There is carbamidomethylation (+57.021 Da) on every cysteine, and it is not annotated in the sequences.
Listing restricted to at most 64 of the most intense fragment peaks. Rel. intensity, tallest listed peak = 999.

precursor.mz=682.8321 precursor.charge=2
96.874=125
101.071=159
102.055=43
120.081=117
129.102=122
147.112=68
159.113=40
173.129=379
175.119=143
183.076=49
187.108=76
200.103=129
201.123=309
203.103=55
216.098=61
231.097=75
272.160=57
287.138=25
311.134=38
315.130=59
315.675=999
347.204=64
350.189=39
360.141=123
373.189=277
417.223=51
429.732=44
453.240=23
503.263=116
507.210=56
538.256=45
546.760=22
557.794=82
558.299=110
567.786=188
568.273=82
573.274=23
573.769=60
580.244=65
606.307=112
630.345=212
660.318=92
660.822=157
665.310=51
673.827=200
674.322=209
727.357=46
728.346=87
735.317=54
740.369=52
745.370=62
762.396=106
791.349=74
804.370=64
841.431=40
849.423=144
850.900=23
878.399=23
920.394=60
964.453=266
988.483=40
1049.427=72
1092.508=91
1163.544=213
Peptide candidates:
1. TEEFLN(deam)GRGQGR, probability 0.99
Mods: deamidation on N6
Chemical formula: C56H89N19O21
Calculated mass: 1363.6480 Da
Precursor mass error: +1.2 ppm
Explained intensity: 46%
Bond coverage: 7 of 11
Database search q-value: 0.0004
Observed mass: 1363.650 Da
Residues whose order the peaks leave open: T1-E2, G7-R8, G9-G11
Identified fragments: 101.071 = imm. Q | 102.055 = imm. E | 120.081 = imm. F | 175.119 = y1 | 203.103 = a2 | 231.097 = b2 | 315.675 = y6(2+) | 360.141 = b3 | 373.189 = y7(2+) | 417.223 = y4 | 429.732 = y8(2+) | 503.263 = y9(2+) | 507.210 = b4 | 567.786 = y10(2+) | 630.345 = y6 | 673.827 = prec-18(2+) | 674.322 = prec-17(2+) | 728.346 = y7-17 | 735.317 = b6 | 745.370 = y7 | 841.431 = y8-17

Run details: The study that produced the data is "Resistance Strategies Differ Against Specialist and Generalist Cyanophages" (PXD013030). Experimental condition: organism: Synechococcus; treatment: cyanophage infection. Protease for the digest: trypsin. Instrument: Q Exactive, HCD.